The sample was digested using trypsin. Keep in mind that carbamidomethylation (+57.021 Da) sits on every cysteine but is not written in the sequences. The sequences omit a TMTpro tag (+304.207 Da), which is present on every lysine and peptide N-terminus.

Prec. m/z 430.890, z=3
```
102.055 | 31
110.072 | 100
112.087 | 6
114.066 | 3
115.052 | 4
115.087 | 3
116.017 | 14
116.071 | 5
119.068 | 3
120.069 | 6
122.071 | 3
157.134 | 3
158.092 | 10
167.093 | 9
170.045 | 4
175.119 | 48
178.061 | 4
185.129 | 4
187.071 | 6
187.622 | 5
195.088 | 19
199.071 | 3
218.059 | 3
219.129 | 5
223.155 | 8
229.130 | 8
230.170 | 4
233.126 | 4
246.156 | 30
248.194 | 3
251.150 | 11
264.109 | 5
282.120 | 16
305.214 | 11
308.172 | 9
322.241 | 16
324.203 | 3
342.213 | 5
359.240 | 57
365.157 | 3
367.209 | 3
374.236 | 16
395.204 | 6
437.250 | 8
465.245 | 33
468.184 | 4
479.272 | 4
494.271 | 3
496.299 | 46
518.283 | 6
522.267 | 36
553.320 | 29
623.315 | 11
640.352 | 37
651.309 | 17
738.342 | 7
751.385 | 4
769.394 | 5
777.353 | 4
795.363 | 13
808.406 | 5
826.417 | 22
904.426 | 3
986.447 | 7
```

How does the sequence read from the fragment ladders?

Precursor (3+) at m/z 430.890: neutral mass 1289.648 Da.

y ladder as read from the C-terminus, with water plus a proton (19.018) as the base:
y1 175.119: +156.101 = R
y2 246.156: +71.037 = A
y3 359.240: +113.084 = L/I
y4 496.299: +137.059 = H
y5 553.320: +57.021 = G
y6 640.352: +87.032 = S
y7 769.394: +129.042 = E
y8 826.417: +57.023 = G
Last y ion to whole peptide (MH+): 464.24 = C(+57.02) with the terminal +304.21

b series read N-terminus first; origin at a proton (1.007):
b1 465.245: +464.238 = C(+57.02) with the terminal +304.21
b2 522.267: +57.022 = G
b3 651.309: +129.042 = E
b4 738.342: +87.033 = S
b5 795.363: +57.021 = G

Peptide: CGESGHLAR | calculated mass: 1289.647 Da. Telling L from I takes more than these masses.

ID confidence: 99%
Interpreted peaks: [(110.072, "H immonium"), (359.240, "y3"), (175.119, "y1"), (496.299, "y4"), (640.352, "y6"), (522.267, "b2"), (465.245, "b1"), (102.055, "E immonium"), (246.156, "y2"), (553.320, "y5"), (826.417, "y8"), (195.088, "GH internal"), (651.309, "b3"), (282.120, "SGH internal"), (795.363, "b5"), (251.150, "HL internal"), (305.214, "whole tag"), (623.315, "a3"), (158.092, "y1-NH3"), (167.093, "GH-CO internal"), (308.172, "GHL internal"), (229.130, "y2-NH3"), (223.155, "HL-CO internal"), (437.250, "a1"), (738.342, "b4"), (395.204, "SGHL internal"), (187.071, "GE internal"), (112.087, "R-NH3 immonium"), (342.213, "y3-NH3"), (264.109, "SGH-H2O internal"), (808.406, "y8-H2O"), (769.394, "y7"), (185.129, "LA internal"), (751.385, "y7-H2O"), (777.353, "b5-H2O"), (479.272, "y4-NH3"), (494.271, "a2"), (157.134, "LA-CO internal")]